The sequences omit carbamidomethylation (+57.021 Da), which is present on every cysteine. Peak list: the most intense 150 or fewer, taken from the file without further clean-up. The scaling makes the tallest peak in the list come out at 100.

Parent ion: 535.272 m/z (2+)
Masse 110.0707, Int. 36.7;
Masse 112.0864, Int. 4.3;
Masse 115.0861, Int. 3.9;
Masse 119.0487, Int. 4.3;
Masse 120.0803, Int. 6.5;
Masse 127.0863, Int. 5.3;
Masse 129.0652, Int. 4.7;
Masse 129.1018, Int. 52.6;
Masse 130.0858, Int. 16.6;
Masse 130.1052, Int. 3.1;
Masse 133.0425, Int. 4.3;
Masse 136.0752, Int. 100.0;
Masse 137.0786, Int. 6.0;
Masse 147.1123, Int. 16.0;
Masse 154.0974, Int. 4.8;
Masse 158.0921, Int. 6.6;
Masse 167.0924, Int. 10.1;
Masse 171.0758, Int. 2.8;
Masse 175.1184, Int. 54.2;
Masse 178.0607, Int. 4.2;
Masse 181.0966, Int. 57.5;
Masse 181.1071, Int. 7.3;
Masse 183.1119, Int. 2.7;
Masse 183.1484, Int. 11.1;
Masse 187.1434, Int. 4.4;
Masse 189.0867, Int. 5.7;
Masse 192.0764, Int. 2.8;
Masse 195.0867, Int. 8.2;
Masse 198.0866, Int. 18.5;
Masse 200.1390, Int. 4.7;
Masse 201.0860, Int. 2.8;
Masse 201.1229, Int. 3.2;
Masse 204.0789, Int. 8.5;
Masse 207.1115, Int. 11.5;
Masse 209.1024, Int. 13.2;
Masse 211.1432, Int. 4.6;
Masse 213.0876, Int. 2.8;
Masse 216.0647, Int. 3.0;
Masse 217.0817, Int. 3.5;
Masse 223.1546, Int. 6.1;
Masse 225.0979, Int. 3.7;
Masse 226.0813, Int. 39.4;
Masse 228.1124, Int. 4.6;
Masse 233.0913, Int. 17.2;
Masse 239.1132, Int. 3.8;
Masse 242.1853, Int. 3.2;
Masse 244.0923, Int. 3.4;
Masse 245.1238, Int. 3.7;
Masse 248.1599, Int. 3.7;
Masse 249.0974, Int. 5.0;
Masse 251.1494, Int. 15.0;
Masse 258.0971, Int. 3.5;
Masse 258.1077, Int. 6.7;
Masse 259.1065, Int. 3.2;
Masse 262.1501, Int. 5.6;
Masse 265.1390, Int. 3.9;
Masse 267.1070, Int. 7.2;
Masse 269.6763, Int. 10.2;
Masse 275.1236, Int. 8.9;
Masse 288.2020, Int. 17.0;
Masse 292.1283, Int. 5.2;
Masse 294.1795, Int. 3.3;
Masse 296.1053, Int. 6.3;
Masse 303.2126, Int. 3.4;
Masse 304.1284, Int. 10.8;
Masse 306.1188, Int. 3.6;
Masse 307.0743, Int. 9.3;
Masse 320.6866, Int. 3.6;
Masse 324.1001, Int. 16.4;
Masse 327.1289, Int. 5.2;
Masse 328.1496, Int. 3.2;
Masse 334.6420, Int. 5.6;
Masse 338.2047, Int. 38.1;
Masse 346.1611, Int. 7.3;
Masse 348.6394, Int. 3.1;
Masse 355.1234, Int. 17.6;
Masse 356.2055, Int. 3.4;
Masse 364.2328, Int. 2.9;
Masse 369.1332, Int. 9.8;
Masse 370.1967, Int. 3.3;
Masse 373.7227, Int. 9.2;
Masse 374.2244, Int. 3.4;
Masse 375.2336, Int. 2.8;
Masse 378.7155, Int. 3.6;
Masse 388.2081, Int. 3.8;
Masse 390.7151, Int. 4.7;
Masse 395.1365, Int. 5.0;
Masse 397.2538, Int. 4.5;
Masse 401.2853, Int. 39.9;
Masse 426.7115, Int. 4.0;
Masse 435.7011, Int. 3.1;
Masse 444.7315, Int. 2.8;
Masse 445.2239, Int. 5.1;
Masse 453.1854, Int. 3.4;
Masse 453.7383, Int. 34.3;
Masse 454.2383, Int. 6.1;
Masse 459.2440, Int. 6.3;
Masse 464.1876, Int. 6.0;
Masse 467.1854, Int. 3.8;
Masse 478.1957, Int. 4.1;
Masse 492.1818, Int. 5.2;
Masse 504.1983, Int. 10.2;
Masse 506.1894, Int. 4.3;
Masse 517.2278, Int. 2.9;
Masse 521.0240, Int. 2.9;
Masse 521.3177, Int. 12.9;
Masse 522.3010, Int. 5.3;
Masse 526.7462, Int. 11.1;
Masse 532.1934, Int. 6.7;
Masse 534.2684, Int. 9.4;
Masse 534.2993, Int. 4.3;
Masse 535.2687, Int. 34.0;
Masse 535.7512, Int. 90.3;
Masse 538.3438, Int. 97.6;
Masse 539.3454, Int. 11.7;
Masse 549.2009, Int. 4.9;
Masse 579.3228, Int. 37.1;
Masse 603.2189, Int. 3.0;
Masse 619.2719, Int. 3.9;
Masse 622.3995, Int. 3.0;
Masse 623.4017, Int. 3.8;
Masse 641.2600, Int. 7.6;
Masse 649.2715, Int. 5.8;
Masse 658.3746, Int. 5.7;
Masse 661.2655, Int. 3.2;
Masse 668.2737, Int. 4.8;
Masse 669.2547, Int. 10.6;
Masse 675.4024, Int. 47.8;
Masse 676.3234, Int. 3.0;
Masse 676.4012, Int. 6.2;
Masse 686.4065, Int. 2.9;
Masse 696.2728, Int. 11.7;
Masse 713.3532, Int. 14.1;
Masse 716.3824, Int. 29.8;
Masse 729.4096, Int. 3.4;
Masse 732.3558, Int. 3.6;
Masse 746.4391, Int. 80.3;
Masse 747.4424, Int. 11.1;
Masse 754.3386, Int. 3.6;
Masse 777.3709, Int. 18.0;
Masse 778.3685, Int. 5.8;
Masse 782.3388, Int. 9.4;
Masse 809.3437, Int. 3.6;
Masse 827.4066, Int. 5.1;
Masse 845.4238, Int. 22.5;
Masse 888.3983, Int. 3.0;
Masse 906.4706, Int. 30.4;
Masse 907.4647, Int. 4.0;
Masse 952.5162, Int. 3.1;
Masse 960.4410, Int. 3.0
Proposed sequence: YCAHHLIR
Match confidence: near certain
Molecular formula: C47H72N16O11S; Share of listed intensity explained: 50%; Cleavages seen: 7 of 7; Species: Homo sapiens; Observed mass: 1068.529 Da; Stretches of unproven order: none
Labelled peaks: 175.1184 y1+; 288.2020 y2+; 401.2853 y3+; 538.3438 y4+; 269.6763 y4++; 675.4024 y5+; 338.2047 y5++; 746.4391 y6+; 373.7227 y6++; 906.4706 y7+; 453.7383 y7++; 324.1001 b2+; 395.1365 b3+; 532.1934 b4+; 669.2547 b5+; 782.3388 b6+; 158.0921 y1-NH3+; 521.3177 y4-NH3+; 658.3746 y5-NH3+; 729.4096 y6-NH3+; 445.2239 y7-NH3++; 296.1053 a2+; 504.1983 a4+; 641.2600 a5+; 754.3386 a6+; 535.2687 precursor++; 181.1071 int(AH-CO); 209.1024 int(AH); 223.1546 int(HL-CO); 251.1494 int(HL); 275.1236 int(HH); 346.1611 int(AHH); 364.2328 int(HLI); 369.1332 int(CAH); 388.2081 int(HHL); 459.2440 int(AHHL); 506.1894 int(CAHH); 110.0707 immonium H; 112.0864 immonium R-NH3; 133.0425 immonium C(cam); 136.0752 immonium Y; 137.0786 immonium Y isotope; 374.2244 y6++ isotope; 454.2383 y7++ isotope; 539.3454 y4+ isotope; 676.4012 y5+ isotope; 747.4424 y6+ isotope

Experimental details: Biological source: Homo sapiens. Peptides were fragmented with HCD.